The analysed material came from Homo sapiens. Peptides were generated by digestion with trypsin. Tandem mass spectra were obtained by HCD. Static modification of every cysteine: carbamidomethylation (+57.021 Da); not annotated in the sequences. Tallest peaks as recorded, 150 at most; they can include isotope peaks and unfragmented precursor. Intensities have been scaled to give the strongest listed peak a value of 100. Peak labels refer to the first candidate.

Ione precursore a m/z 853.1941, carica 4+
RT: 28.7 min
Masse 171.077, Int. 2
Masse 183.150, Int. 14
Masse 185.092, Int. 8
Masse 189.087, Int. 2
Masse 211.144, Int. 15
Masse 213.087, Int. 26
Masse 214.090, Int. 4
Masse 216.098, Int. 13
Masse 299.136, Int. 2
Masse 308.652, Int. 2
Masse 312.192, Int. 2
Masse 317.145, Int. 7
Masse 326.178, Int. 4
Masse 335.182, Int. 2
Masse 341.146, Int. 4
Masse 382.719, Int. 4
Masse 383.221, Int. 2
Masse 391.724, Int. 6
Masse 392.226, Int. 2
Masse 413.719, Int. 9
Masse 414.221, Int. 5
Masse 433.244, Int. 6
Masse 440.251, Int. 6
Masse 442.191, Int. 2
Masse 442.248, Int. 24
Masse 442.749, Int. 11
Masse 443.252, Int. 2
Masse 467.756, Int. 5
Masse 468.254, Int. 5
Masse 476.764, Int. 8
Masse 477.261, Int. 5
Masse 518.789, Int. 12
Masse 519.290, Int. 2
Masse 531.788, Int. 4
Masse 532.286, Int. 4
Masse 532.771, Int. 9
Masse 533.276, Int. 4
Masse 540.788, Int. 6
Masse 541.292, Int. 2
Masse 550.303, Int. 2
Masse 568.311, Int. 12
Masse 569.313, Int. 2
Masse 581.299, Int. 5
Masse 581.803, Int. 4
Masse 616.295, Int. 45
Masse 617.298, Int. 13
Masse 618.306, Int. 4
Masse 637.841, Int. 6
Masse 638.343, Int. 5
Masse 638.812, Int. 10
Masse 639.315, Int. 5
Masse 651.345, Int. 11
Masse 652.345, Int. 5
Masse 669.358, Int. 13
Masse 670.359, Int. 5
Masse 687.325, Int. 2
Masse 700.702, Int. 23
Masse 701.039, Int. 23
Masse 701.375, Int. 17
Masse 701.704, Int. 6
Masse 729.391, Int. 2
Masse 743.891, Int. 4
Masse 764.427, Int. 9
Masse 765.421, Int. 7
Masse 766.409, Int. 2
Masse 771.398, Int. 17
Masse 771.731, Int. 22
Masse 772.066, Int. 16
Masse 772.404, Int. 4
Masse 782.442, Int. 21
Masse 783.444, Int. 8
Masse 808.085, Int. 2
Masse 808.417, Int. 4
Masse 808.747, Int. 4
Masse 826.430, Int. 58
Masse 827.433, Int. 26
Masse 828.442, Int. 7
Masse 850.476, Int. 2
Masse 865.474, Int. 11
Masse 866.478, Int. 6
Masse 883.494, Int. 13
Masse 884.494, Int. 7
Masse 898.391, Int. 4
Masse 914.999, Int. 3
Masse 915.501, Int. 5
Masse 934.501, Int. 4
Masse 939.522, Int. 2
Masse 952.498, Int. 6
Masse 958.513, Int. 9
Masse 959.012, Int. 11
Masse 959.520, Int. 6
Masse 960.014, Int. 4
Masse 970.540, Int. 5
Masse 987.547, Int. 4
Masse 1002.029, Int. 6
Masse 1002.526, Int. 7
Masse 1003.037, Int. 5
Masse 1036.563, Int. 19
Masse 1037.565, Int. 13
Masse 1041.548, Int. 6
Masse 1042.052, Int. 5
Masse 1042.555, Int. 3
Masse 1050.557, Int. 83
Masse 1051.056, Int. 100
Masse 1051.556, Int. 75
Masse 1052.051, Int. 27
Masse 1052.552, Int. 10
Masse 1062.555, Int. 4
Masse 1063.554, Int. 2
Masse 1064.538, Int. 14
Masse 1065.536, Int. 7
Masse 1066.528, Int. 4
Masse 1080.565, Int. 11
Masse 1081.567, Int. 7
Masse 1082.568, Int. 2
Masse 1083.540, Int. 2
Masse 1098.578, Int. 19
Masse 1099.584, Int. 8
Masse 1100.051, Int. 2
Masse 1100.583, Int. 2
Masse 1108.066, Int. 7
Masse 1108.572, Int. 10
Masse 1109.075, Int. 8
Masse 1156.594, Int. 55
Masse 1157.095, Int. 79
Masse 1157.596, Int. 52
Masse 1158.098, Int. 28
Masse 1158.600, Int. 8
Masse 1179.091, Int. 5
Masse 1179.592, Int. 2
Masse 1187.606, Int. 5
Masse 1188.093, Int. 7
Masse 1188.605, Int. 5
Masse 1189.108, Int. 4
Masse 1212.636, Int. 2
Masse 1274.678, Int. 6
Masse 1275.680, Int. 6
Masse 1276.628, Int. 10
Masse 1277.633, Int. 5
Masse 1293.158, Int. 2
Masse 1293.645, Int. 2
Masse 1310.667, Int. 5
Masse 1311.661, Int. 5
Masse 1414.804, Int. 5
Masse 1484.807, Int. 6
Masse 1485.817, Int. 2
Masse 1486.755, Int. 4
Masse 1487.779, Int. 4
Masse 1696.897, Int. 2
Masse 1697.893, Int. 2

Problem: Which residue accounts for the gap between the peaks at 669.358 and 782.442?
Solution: The distance between the peaks is 113.084, which fits the residue mass of leucine or isoleucine (L/I), 113.084.

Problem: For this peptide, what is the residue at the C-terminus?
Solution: Lysine, written K.

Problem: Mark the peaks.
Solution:
171.08,int(TS-H2O)
183.15,a2
185.09,int(PS)
189.09,int(TS)
211.14,b2
213.09,int(PD)
214.09,int(PD) 13C
216.10,int(SQ)
299.14,int(TSQ-H2O)
308.65,y6 2+
312.19,b3
317.15,int(TSQ)
341.15,int(QPD)
413.72,y8 2+
414.22,y8 2+ 13C
440.25,b4
518.79,y10 2+
519.29,y10 2+ 13C
550.30,b5-H2O
568.31,b5
569.31,b5 13C
616.30,y6
617.30,y6 13C
618.31,y6 13C2
651.35,b6-H2O
652.35,b6-H2O 13C
669.36,b6
670.36,b6 13C
700.70,y20 3+
701.04,y20 3+ 13C
701.38,y20 3+ 13C2
701.70,y20 3+ 13C3
764.43,b7-H2O
765.42,b7-NH3
771.40,y22 3+
771.73,y22 3+ 13C
772.07,y22 3+ 13C2
772.40,y22 3+ 13C3
782.44,b7
783.44,b7 13C
808.42,y8-H2O
826.43,y8
827.43,y8 13C
828.44,y8 13C2
850.48,y16 2+
865.47,b8-H2O
866.48,b8-H2O 13C
883.49,b8
884.49,b8 13C
915.00,y17 2+
915.50,y17 2+ 13C
939.52,y9
958.51,y18 2+
959.01,y18 2+ 13C
959.52,y18 2+ 13C2
960.01,y18 2+ 13C3
1002.03,y19 2+
1002.53,y19 2+ 13C
1036.56,y10
1037.57,y10 13C
1041.55,y20-H2O 2+
1042.05,y20-H2O 2+ 13C
1042.56,y20-H2O 2+ 13C2
1050.56,y20 2+
1051.06,y20 2+ 13C
1051.56,y20 2+ 13C2
1052.05,y20 2+ 13C3
1080.57,b10-H2O
1081.57,b10-H2O 13C
1082.57,b10-H2O 13C2
1098.58,b10
1099.58,b10 13C
1100.58,b10 13C2
1108.07,y21 2+
1108.57,y21 2+ 13C
1109.08,y21 2+ 13C2
1156.59,y22 2+
1157.10,y22 2+ 13C
1157.60,y22 2+ 13C2
1158.10,y22 2+ 13C3
1179.09,b22-NH3 2+
1179.59,b22-NH3 2+ 13C
1187.61,b22 2+
1310.67,b12
1311.66,b12 13C
1414.80,y14

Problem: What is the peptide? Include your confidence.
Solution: PLTQQTLTSQPDPSSEERPPALPLPLPGGEEK
Reliability: secure, 99%

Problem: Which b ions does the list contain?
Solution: b2, b3, b4, b5, b6, b7, b8, b10, b12 and b22.